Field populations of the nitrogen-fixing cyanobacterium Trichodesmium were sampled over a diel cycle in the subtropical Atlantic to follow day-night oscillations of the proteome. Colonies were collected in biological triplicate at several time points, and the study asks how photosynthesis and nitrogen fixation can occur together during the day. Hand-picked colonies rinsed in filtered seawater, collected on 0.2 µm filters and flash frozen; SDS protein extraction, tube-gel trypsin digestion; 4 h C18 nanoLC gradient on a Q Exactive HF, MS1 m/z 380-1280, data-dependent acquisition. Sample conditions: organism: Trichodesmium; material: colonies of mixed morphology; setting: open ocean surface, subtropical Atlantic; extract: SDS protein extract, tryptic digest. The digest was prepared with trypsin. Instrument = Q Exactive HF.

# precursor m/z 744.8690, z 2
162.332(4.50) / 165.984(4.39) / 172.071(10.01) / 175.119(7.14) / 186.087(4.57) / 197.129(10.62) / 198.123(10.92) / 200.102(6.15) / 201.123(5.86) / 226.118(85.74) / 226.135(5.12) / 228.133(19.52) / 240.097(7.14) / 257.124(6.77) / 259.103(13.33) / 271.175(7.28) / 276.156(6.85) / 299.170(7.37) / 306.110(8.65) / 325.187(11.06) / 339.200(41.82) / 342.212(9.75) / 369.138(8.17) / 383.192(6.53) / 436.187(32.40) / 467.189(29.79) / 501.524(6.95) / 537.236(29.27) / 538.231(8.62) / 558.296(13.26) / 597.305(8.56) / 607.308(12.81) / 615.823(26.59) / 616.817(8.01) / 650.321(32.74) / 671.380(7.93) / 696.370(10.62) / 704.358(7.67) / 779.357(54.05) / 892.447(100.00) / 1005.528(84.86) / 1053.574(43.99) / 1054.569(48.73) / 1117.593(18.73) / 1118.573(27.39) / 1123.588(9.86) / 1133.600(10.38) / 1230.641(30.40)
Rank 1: SGNPQILELTC[+57.0215]EK
Posterior probability: 99%
Calculated monoisotopic mass: 1487.7290 Da | Bond coverage: 9 of 12 | Measured neutral mass: 1487.723 Da | Stretches of unproven order: S1-N3, E12-K13
Peak annotations:
162.332(4.50) ? / 165.984(4.39) ? / 172.071(10.01) int(GN) / 175.119(7.14) ? / 186.087(4.57) ? / 197.129(10.62) ? / 198.123(10.92) int(PQ-CO) / 200.102(6.15) ? / 201.123(5.86) ? / 226.118(85.74) int(PQ) / 226.135(5.12) ? / 228.133(19.52) ? / 240.097(7.14) ? / 257.124(6.77) ? / 259.103(13.33) b3 / 271.175(7.28) ? / 276.156(6.85) y2 / 299.170(7.37) ? / 306.110(8.65) ? / 325.187(11.06) ? / 339.200(41.82) ? / 342.212(9.75) ? / 369.138(8.17) ? / 383.192(6.53) ? / 436.187(32.40) y3 / 467.189(29.79) b5-NH3 / 501.524(6.95) ? / 537.236(29.27) y4 / 538.231(8.62) ? / 558.296(13.26) y9-H2O²⁺ / 597.305(8.56) b6 / 607.308(12.81) y10-NH3²⁺ / 615.823(26.59) y10²⁺ / 616.817(8.01) ? / 650.321(32.74) y5 / 671.380(7.93) ? / 696.370(10.62) ? / 704.358(7.67) ? / 779.357(54.05) y6 / 892.447(100.00) y7 / 1005.528(84.86) y8 / 1053.574(43.99) b10 / 1054.569(48.73) b10 isotope / 1117.593(18.73) ? / 1118.573(27.39) ? / 1123.588(9.86) ? / 1133.600(10.38) y9 / 1230.641(30.40) y10